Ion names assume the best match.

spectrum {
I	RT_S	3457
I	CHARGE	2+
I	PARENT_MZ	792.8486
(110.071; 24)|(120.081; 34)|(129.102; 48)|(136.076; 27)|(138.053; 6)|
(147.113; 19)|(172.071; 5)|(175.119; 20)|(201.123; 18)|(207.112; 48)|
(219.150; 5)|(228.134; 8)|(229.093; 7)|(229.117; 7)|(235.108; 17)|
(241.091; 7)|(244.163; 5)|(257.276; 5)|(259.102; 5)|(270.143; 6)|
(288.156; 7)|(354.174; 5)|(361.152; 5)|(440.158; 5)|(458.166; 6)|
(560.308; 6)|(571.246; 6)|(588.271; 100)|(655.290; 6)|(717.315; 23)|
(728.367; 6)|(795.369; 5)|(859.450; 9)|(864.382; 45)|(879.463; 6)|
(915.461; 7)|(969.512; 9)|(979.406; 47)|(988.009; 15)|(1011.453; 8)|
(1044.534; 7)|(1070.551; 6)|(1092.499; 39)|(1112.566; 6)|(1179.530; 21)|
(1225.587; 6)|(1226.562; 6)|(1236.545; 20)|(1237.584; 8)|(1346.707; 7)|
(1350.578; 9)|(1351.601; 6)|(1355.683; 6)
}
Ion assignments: [(175.119, "y1"), (588.271, "y5"), (717.315, "y6"), (864.382, "y7"), (979.406, "y8"), (1092.499, "y9"), (1179.530, "y10"), (1236.545, "y11"), (1350.578, "y12"), (235.108, "b2"), (571.246, "y5-NH3"), (207.112, "a2"), (172.071, "int. NG"), (201.123, "int. SL"), (229.117, "int. LD"), (241.091, "int. NGS-H2O"), (259.102, "int. NGS"), (120.081, "immonium F")]
Peptide: SFNGSLDFEPSNDR, 99%
Modifications: none
Molecular formula: C67H97N19O26
Precursor mass error: -1.6 ppm
Bonds covered: 9 of 13
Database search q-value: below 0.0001
Residues the ladder does not order: S1-F2, P10-D13

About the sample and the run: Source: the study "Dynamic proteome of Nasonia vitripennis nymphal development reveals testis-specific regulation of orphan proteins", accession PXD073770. Biological source: Nasonia vitripennis. The protein sample was treated with trypsin for digestion. Data were collected on Q Exactive HF.